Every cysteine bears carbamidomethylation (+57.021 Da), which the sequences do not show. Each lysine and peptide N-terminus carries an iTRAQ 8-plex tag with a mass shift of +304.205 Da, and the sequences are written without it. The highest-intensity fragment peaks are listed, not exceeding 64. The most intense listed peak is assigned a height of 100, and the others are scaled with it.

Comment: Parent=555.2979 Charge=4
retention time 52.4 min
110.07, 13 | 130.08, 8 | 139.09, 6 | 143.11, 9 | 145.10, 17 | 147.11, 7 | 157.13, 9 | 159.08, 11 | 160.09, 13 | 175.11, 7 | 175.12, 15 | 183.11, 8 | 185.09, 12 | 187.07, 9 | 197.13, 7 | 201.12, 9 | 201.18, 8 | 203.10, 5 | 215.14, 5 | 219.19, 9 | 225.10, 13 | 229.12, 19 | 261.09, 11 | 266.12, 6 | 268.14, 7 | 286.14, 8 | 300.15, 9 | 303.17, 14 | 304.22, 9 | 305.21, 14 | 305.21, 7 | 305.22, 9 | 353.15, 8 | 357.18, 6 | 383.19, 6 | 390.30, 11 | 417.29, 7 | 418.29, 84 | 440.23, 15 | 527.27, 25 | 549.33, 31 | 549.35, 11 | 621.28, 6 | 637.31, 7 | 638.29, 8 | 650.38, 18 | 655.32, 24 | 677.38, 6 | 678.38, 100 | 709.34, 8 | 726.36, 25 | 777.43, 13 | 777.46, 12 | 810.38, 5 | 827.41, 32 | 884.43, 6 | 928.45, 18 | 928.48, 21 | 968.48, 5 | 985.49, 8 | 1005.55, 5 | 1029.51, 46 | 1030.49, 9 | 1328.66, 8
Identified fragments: H immonium at 110.07, int DA-CO at 159.08, y1 at 175.12, int DA at 187.07, int IT-H2O at 197.13, int EV-CO at 201.12, int IT at 215.14, int SH at 225.10, int EV at 229.12, int ME at 261.09, int HQ at 266.12, y2 at 303.17, tag ion at 305.21, int QSH at 353.15, a1 at 390.30, b1 at 418.29, y3 at 440.23, y4 at 527.27, b2 at 549.33, y5-H2O at 637.31, y5-NH3 at 638.29, a3 at 650.38, y5 at 655.32, b3 at 678.38, y6-NH3 at 709.34, y6 at 726.36, b4 at 777.46, y7-NH3 at 810.38, y7 at 827.41, y8 at 928.45, b6 at 1005.55, y9 at 1029.51, y12 at 1328.66
Ranked matches:
#1 IMEVIDAITTTAQSHQR 99%
Chemical formula: C87[13C]7H160N27[15N]O31S
Calculated mass: 2217.1730 Da
Explained intensity: 69%
Backbone bonds with an ion: 15 of 16
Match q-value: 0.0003
Taxon: Mus musculus
Precursor neutral mass: 2217.162 Da
Order not fixed by the main ion series: A7-I8

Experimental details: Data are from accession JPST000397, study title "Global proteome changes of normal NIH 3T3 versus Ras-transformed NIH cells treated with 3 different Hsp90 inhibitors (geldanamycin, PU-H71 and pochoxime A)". Sample species: Mus musculus. Experimental condition: material: cultured fibroblast cells; time: 24 h treatment; medium: DMEM with 10% fetal bovine serum; mixed in run: normal NIH-3T3 and Ras-transformed NIH-3T3 cells treated with vehicle (DMSO), geldanamycin, PU-H71 or pochoxime A. Digestion was done with trypsin. Note that the instrument was TripleTOF 5600.